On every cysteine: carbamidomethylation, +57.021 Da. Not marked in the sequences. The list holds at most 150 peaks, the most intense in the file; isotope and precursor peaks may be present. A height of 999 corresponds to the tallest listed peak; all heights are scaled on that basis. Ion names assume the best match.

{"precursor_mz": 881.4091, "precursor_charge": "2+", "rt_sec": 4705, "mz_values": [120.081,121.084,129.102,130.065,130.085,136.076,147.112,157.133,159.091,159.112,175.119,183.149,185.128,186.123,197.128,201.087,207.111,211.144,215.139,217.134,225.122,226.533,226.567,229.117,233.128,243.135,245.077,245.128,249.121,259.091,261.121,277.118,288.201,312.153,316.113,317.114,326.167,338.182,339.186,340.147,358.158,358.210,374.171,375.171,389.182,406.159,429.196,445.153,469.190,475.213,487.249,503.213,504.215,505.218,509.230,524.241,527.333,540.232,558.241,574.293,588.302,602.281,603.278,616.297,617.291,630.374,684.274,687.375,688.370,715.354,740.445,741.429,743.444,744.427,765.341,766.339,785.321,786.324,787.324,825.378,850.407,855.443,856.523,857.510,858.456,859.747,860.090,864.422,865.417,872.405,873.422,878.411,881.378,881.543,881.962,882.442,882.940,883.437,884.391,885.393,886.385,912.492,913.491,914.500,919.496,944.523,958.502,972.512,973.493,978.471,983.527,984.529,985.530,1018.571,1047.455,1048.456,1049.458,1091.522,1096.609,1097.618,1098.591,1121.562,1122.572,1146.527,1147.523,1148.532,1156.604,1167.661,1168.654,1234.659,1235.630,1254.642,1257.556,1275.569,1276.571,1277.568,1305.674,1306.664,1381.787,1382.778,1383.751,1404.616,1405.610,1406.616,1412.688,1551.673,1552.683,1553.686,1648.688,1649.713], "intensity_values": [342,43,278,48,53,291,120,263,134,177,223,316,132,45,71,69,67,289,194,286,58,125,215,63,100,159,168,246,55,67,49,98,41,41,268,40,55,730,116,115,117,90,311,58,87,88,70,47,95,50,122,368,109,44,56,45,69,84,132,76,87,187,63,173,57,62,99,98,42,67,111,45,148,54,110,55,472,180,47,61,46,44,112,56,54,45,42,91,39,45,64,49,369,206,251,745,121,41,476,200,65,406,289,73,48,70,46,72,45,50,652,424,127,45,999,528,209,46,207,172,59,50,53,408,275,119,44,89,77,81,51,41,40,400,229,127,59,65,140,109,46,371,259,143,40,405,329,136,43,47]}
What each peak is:
| m/z | ion |
|---|---|
| 175.119 | y1 +R |
| 338.182 | y2 +Y |
| 524.241 | y4 +AD |
| 684.274 | y5 +C |
| 785.321 | y6 +T |
| 884.391 | y7 +V |
| 1047.455 | y8 +Y |
| 1146.527 | y9 +V |
| 1275.569 | y10 +E |
| 1404.616 | y11 +E |
| 1551.673 | y12 +F |
| 211.144 | b2 +LP |
| 358.210 | b3 +F |
| 487.249 | b4 +E |
| 616.297 | b5 +E |
| 715.354 | b6 +V |
| 1257.556 | y10-H2O |
| 183.149 | a2 |
| 588.302 | a5 |
| 687.375 | a6 |
| 872.405 | prec-H2O^2 |
| 217.134 | PF-CO internal |
| 229.117 | EV internal |
| 245.128 | PF internal |
| 249.121 | FE-CO internal |
| 259.091 | EE internal |
| 277.118 | FE internal |
| 340.147 | EEV-H2O internal |
| 358.158 | EEV internal |
| 374.171 | PFE internal |
| 406.159 | FEE internal |
| 503.213 | PFEE internal |
| 602.281 | PFEEV internal |
| 765.341 | PFEEVY internal |
| 120.081 | imm. F |
| 136.076 | imm. Y |
| 121.084 | imm. F iso1 |
| 339.186 | y2 iso1 |
| 375.171 | PFE internal iso1 |
| 504.215 | PFEE internal iso1 |
| 505.218 | PFEE internal iso2 |
| 766.339 | PFEEVY internal iso1 |
| 786.324 | y6 iso1 |
| 787.324 | y6 iso2 |
| 885.393 | y7 iso1 |
| 1048.456 | y8 iso1 |
| 1049.458 | y8 iso2 |
| 1147.523 | y9 iso1 |
| 1148.532 | y9 iso2 |
| 1276.571 | y10 iso1 |
| 1277.568 | y10 iso2 |
| 1405.610 | y11 iso1 |
| 1406.616 | y11 iso2 |
| 1552.683 | y12 iso1 |
| 1553.686 | y12 iso2 |
Best hit: LPFEEVYVTCADYR (0.99)
PTMs: only the fixed ones
Formula: C80H116N18O25S
Theoretical neutral mass: 1760.8080 Da
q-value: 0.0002
Protein match: Methylthioribose-1-phosphate isomerase (mtnA, H9U9M0)
Protein positions: 30-43
Species: Fervidobacterium pennivorans
Order taken from the database: L1-P2, A11-D12

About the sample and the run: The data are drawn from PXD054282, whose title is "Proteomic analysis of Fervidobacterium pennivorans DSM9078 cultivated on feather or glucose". Organism of origin: Fervidobacterium pennivorans DSM 9078. The sample: strain: DSM 9078; genome: CP003260. The digest was prepared with trypsin. The measurements were made on Orbitrap Exploris 480.